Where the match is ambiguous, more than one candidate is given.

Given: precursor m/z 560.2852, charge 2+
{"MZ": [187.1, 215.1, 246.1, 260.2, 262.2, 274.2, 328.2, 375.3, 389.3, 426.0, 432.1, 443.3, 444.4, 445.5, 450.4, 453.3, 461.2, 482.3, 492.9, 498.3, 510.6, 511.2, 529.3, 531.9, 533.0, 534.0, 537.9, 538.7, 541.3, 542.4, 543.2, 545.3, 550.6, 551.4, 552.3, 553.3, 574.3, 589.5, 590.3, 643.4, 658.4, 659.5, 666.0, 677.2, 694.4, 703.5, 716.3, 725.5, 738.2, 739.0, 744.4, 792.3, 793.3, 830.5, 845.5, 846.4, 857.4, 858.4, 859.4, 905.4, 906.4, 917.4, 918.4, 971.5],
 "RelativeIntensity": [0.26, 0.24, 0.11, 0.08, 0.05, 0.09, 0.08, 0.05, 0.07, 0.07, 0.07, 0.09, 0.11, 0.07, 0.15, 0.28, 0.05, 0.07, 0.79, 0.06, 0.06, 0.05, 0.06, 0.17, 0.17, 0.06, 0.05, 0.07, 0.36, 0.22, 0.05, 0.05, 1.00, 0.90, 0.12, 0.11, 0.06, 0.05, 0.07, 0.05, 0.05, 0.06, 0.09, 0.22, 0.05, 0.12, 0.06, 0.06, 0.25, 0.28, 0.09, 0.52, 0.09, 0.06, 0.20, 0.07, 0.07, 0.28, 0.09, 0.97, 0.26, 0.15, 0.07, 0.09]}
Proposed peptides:
#1 TLLDSNDVSR (firm, 99%)
Formula: C45H78N14O19
Theoretical neutral mass: 1118.5568 Da
Intensity explained: 34%
Bonds covered: 5 of 9
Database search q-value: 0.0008
Assignments: 262.2 -> y2 | 590.3 -> y5 | 677.2 -> y6 | 792.3 -> y7 | 905.4 -> y8 | 453.3 -> y8++ | 215.1 -> b2 | 328.2 -> b3 | 443.3 -> b4 | 858.4 -> b8 | 444.4 -> y8-H2O++ | 187.1 -> a2 | 830.5 -> a8 | 793.3 -> y7 M+1 | 859.4 -> b8 M+1 | 906.4 -> y8 M+1

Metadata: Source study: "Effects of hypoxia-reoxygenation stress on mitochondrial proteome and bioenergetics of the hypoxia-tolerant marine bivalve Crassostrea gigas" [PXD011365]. Organism(s): Magallana gigas. Protein cleavage by trypsin. Low-resolution MS/MS; allow 0.5 m/z on fragment masses.